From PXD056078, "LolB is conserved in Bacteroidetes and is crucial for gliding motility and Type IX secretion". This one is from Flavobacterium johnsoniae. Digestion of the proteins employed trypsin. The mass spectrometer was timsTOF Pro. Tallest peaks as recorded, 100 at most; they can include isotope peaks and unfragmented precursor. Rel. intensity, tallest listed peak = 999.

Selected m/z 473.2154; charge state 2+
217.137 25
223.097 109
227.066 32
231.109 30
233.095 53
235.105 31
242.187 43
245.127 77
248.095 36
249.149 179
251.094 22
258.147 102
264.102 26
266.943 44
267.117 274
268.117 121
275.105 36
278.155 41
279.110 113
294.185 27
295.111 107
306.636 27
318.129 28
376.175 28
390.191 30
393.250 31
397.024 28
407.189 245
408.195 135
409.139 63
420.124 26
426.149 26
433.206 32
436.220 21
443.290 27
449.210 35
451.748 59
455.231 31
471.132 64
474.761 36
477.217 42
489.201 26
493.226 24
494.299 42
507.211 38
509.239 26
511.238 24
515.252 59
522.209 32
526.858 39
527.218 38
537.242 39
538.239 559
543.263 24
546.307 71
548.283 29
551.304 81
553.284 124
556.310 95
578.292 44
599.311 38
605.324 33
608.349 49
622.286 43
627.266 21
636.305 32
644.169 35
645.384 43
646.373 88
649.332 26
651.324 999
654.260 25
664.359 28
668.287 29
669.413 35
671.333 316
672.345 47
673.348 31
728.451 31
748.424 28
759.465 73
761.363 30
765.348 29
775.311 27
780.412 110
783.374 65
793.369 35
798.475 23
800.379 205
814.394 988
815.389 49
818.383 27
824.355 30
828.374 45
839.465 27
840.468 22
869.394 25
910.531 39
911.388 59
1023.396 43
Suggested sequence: MYLMMEK, 0.90
Molecular formula: C41H68N8O11S3; Calculated mass: 944.4170 Da; Mass error: -0.8 ppm; Share of listed intensity explained: 44%; Bond coverage: 4 of 6; Observed mass: 944.416 Da; Residues the ladder does not order: M5-K7
Peak assignments: 258.147 y2-H2O, 267.117 a2, 295.111 b2, 376.175 internal-LMM, 390.191 b3-H2O, 407.189 y3, 408.195 internal-YLM, 538.239 y4, 651.324 y5, 814.394 y6